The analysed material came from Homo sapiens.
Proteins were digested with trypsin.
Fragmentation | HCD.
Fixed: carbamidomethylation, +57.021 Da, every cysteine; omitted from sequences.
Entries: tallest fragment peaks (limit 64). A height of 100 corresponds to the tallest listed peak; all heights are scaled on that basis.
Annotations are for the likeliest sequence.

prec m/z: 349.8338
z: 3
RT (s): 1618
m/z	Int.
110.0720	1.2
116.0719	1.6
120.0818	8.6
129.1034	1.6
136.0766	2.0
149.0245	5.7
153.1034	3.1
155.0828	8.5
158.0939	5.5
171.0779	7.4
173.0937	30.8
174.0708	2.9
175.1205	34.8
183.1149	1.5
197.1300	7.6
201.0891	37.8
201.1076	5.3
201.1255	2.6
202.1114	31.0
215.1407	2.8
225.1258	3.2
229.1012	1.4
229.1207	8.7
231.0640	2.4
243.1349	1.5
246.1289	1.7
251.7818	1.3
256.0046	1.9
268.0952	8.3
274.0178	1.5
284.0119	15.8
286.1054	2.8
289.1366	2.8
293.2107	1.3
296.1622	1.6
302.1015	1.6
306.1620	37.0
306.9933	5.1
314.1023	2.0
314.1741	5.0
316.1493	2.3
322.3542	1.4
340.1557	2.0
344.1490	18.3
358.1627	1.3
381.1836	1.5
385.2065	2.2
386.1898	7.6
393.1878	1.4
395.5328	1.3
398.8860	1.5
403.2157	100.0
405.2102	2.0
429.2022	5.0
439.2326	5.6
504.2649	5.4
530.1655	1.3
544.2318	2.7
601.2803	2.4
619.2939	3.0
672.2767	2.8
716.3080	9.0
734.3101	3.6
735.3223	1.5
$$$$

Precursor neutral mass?
Applying (m/z − 1.00728) × 3 yields 1046.480 Da.

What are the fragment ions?
- y1 +R, 175.12
- y2 +M, 306.16
- y3 +P, 403.22
- y3++, 202.11
- y4 +T, 504.26
- y5 +D, 619.29
- b2 +AE, 201.09
- b3 +L, 314.17
- b4 +D, 429.20
- b5 +D, 544.23
- y1-NH3, 158.09
- y2-NH3, 289.14
- y3-H2O, 385.21
- y3-NH3, 386.19
- y5-H2O, 601.28
- y6-H2O, 716.31
- b3-H2O, 296.16
- a2, 173.09
- PM-CO internal, 201.11
- LD-CO internal, 201.13
- EL-CO internal, 215.14
- EL-H2O internal, 225.13
- PM internal, 229.10
- LD internal, 229.12
- DD internal, 231.06
- EL internal, 243.13
- ELD-H2O internal, 340.16
- LDD internal, 344.15
- ELD internal, 358.16

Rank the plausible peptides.
#1 AELDDTPMR (confidence 99%)

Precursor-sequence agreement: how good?
Taking 349.8307 as the calculated m/z, the error equals +8.9 ppm.

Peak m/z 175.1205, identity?
For m/z 175.1205, the assignment is y1: the last residue (R), charge 1+.

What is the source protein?
Splicing factor, proline- and glutamine-rich (SFPQ, P23246), residues 350 to 358.